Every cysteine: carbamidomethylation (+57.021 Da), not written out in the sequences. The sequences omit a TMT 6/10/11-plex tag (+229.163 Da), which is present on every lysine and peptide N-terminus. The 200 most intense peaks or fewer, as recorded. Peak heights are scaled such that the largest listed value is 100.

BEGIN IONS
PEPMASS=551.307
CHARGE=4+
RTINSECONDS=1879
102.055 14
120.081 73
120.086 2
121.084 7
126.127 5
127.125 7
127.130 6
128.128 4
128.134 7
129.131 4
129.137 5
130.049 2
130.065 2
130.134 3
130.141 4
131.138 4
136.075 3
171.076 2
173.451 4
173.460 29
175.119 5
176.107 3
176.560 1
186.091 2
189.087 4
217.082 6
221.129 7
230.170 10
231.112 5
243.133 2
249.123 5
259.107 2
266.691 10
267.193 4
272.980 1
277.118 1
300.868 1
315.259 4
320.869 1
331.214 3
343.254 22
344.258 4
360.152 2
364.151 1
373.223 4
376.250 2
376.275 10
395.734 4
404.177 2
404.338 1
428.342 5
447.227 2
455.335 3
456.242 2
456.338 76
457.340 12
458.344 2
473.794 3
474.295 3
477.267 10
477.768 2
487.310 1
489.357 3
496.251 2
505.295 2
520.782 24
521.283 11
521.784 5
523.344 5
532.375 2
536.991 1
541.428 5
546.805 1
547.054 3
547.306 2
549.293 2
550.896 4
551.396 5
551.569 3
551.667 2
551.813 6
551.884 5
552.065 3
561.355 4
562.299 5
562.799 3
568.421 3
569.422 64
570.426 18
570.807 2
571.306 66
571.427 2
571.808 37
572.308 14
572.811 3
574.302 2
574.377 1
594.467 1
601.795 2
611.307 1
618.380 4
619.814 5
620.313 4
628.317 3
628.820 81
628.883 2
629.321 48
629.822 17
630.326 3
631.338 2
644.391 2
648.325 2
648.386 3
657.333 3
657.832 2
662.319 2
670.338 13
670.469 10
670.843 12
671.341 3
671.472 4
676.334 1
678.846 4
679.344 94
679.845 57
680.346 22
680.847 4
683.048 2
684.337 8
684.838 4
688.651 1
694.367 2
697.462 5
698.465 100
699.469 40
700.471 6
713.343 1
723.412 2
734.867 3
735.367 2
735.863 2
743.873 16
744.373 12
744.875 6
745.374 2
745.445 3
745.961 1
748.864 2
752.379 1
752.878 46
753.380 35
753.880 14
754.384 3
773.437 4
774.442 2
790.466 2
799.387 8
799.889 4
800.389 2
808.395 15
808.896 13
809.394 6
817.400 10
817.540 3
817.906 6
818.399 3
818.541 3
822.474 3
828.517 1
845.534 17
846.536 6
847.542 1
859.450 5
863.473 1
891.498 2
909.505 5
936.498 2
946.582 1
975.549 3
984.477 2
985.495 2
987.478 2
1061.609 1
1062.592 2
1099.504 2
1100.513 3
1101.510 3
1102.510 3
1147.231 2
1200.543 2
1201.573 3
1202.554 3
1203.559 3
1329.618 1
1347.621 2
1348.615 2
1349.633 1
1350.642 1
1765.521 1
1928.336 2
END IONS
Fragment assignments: 102.055 is imm E, 120.081 is imm F, 121.084 is imm F M+1, 126.127 is reporter, 127.125 is reporter, 127.130 is reporter, 128.128 is reporter, 128.134 is reporter, 129.131 is reporter, 129.137 is reporter, 130.134 is reporter, 130.141 is reporter, 131.138 is reporter, 136.075 is imm Y, 171.076 is TS-H2O internal, 175.119 is y1, 189.087 is TS internal, 217.082 is TD internal, 221.129 is FT-CO internal, 230.170 is cleaved tag, 231.112 is FT-H2O internal, 243.133 is LE internal, 249.123 is FT internal, 259.107 is EF-H2O internal, 266.691 is y2 2+, 267.193 is y2 2+ M+1, 277.118 is EF internal, 315.259 is a1, 331.214 is y3 2+, 343.254 is b1, 344.258 is b1 M+1, 364.151 is FTD internal, 395.734 is y4 2+, 428.342 is a2, 456.338 is b2, 457.340 is b2 M+1, 458.344 is b2 M+2, 477.267 is y5 2+, 477.768 is y5 2+ M+1, 487.310 is EK internal, 520.782 is y6 2+, 521.283 is y6 2+ M+1, 521.784 is y6 2+ M+2, 532.375 is y2, 541.428 is a3, 546.805 is prec-H2O 4+, 547.054 is prec-NH3 4+, 547.306 is prec-NH3 4+ M+1, 562.299 is y7-H2O 2+, 562.799 is y7-H2O 2+ M+1, 569.422 is b3, 570.426 is b3 M+1, 571.306 is y7 2+, 571.427 is b3 M+2, 571.808 is y7 2+ M+1, 572.308 is y7 2+ M+2, 572.811 is y7 2+ M+3, 619.814 is y8-H2O 2+, 620.313 is y8-H2O 2+ M+1, 628.820 is y8 2+, 629.321 is y8 2+ M+1, 629.822 is y8 2+ M+2, 630.326 is y8 2+ M+3, 644.391 is y3-NH3, 670.338 is y9-H2O 2+, 670.469 is a4, 670.843 is y9-H2O 2+ M+1, 671.341 is y9-H2O 2+ M+2, 671.472 is a4 M+1, 679.344 is y9 2+, 679.845 is y9 2+ M+1, 680.346 is y9 2+ M+2, 680.847 is y9 2+ M+3, 698.465 is b4, 699.469 is b4 M+1, 700.471 is b4 M+2, 743.873 is y10-H2O 2+, 744.373 is y10-H2O 2+ M+1, 744.875 is y10-H2O 2+ M+2, 745.374 is y10-H2O 2+ M+3, 752.878 is y10 2+, 753.380 is y10 2+ M+1, 753.880 is y10 2+ M+2, 754.384 is y10 2+ M+3, 773.437 is y4-NH3, 774.442 is y4-NH3 M+1, 790.466 is y4, 808.395 is y11-H2O 2+, 808.896 is y11-H2O 2+ M+1, 809.394 is y11-H2O 2+ M+2, 817.400 is y11 2+, 817.540 is a5, 817.906 is y11 2+ M+1, 845.534 is b5, 846.536 is b5 M+1, 847.542 is b5 M+2, 936.498 is y5-NH3, 946.582 is b6, 1061.609 is b7
Sequence: LLLEFTDTSYEEKR 0.99
Mods: only the fixed ones
Bond coverage: 13 of 13
Protein match: Glutathione S-transferase Mu 3 (GSTM3, P21266)
Organism: Homo sapiens

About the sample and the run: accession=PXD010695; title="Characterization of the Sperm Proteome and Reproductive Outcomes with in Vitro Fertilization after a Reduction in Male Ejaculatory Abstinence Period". The sample comes from Homo sapiens. Conditions of this sample: material: sperm from semen; clinical group: normal. enzyme=trypsin. Recorded with HCD fragmentation (instrument: Orbitrap Fusion).